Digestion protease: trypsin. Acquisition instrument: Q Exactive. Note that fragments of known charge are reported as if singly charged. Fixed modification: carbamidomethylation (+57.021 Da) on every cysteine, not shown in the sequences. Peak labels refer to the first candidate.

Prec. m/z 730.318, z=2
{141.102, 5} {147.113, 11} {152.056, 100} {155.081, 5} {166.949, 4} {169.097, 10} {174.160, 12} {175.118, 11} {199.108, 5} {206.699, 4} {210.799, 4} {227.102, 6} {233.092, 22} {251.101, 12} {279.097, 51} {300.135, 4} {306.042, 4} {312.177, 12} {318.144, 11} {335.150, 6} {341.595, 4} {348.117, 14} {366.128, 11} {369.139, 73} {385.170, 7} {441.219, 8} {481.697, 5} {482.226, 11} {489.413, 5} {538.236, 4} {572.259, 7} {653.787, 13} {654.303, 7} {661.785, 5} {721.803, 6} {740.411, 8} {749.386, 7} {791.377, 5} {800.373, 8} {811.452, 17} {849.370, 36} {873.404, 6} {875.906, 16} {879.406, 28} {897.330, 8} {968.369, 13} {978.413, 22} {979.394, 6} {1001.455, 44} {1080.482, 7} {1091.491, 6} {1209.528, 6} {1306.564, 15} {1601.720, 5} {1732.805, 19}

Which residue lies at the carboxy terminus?
R, that is, arginine.

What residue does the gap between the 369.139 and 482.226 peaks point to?
Taking the difference yields 113.087, in agreement with leucine or isoleucine (L/I), residue mass 113.084.

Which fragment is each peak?
369.139: b3, 849.370: y6, 978.413: y7, 312.177: y2, 175.118: y1, 482.226: b4, 441.219: y3, 572.259: y4, 721.803: p-NH3(2+), 1091.491: y8

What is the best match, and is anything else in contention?
[-17.0265]-QEQLENYMEHR
Confidence: 0.99
Next best: -

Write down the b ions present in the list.
b3 and b4.

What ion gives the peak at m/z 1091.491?
The signal at m/z 1091.491 is annotated y8: the last 8 residues (LENYMEHR), charge 1+.

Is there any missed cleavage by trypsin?
None.

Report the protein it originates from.
RNA helicase (CELE_Y94H6A.5, Q688Z3), residues 761 to 771.